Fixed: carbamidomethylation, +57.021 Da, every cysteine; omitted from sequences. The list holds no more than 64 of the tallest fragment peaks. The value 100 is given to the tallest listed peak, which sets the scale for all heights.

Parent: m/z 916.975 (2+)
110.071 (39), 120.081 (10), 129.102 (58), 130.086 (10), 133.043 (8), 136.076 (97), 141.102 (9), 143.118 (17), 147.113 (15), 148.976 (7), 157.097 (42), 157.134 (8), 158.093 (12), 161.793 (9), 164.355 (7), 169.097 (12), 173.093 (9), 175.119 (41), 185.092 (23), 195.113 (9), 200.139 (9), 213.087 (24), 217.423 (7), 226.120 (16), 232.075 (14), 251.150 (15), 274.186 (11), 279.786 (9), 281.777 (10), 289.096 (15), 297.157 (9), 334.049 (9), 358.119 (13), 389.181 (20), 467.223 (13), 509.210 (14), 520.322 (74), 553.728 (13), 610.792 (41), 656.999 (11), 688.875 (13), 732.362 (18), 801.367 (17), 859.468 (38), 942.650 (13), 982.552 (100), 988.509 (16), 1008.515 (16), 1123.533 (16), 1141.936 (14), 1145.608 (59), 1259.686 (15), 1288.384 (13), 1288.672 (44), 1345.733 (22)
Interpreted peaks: imm(H) (110.071), imm(F) (120.081), imm(C(cam)) (133.043), imm(Y) (136.076), y1-NH3 (158.093), y1 (175.119), b2 (200.139), y2 (274.186), y4 (520.322), y8 (982.552), y9 (1145.608), y11 (1345.733)
Putative peptide: KACQSIYPLHDVFVR [confident]
PTMs: only the fixed ones
Calculated monoisotopic mass: 1831.9403 Da
Intensity explained: 40%
Cleavages seen: 7 of 14
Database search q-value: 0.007
Species: Homo sapiens
Neutral mass: 1831.935 Da

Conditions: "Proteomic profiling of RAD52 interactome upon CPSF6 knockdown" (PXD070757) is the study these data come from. Organism: Homo sapiens. Sample conditions: strain: HEK293T; material: cells; treatment: RAD52-FLAG bait; extract: anti-FLAG immunoprecipitation. Proteins were digested with trypsin. Fragmentation: HCD; instrument: Q Exactive.